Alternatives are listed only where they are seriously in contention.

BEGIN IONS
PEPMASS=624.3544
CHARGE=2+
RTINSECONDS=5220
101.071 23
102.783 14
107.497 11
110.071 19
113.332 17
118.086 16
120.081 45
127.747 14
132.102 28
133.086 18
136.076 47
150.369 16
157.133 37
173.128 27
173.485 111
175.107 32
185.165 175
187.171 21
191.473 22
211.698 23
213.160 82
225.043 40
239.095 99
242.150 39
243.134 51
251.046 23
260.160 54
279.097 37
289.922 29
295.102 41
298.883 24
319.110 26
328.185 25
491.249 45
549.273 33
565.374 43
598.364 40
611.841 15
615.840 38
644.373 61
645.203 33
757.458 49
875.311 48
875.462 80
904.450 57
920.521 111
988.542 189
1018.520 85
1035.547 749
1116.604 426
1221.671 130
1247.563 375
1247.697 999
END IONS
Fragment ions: [(132.10, "y1 +L"), (260.16, "y2 +Q"), (644.37, "y5 +RDL"), (757.46, "y6 +I"), (920.52, "y7 +Y"), (1035.55, "y8 +D"), (213.16, "b2 +VI"), (328.19, "b3 +D"), (491.25, "b4 +Y"), (875.46, "b7 +IRD"), (988.54, "b8 +L"), (1116.60, "b9 +Q"), (242.15, "y2-H2O"), (243.13, "y2-NH3"), (1018.52, "y8-NH3"), (185.17, "a2"), (615.84, "parent-NH3(2+)"), (1247.70, "parent"), (279.10, "internal-DY"), (101.07, "imm(Q)"), (136.08, "imm(Y)")]
Candidate: VIDYIRDLQL
Probability correct: 99%
Runners-up: -
Calculated mass: 1246.6921 Da
Bonds covered: 7 of 9
Precursor neutral mass: 1246.694 Da
Order not fixed by the main ion series: V1-I2, R6-D7

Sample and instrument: The sample derives from Homo sapiens. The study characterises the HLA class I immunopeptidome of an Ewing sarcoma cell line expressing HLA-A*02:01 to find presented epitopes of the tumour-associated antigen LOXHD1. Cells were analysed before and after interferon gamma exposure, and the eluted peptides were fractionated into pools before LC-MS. Recorded for this sample: run type: fraction series; strain: SK-N-MC expressing HLA-A*02:01; material: cells; health: Ewing sarcoma; treatment: untreated; extract: HLA class I peptides (bb7.2 immunoprecipitation); fraction: 3. The analysis was done without digesting the sample with a protease. Run on Orbitrap Fusion.